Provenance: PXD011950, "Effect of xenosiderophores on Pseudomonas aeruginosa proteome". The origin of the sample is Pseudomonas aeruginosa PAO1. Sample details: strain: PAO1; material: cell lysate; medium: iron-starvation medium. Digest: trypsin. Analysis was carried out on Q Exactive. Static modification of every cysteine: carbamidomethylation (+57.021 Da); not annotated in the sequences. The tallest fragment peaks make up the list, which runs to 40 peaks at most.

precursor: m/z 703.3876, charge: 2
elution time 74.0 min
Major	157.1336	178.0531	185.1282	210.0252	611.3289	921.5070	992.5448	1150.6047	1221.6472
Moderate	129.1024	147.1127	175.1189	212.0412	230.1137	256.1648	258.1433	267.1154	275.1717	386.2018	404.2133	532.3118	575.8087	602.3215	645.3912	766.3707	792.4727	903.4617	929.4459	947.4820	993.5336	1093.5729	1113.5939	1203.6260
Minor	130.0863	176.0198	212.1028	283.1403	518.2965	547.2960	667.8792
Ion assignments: 147.1127 is y1, 275.1717 is y2, 404.2133 is y3, 532.3118 is y4, 645.3912 is y5, 792.4727 is y6, 921.5070 is y7, 992.5448 is y8, 1093.5729 is y9, 547.2960 is y9^2, 1150.6047 is y10, 575.8087 is y10^2, 1221.6472 is y11, 611.3289 is y11^2, 667.8792 is y12^2, 185.1282 is b2, 256.1648 is b3, 129.1024 is y1-H2O, 130.0863 is y1-NH3, 258.1433 is y2-NH3, 386.2018 is y3-H2O, 1203.6260 is y11-H2O, 602.3215 is y11-H2O^2, 1113.5939 is b11-H2O, 157.1336 is a2, 212.1028 is int AGT-H2O, 230.1137 is int AGT, 518.2965 is int EFLK
ID: AIAGTAEFLKEQK
How sure: 99%
Modified residues: none
Chemical formula: C63H104N16O20
Calculated mass: 1404.7613 Da
Bond coverage: 12 of 12
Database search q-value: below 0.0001
From protein: Probable periplasmic taurine-binding protein (PA3938, Q9HX78)
Taxon: Pseudomonas aeruginosa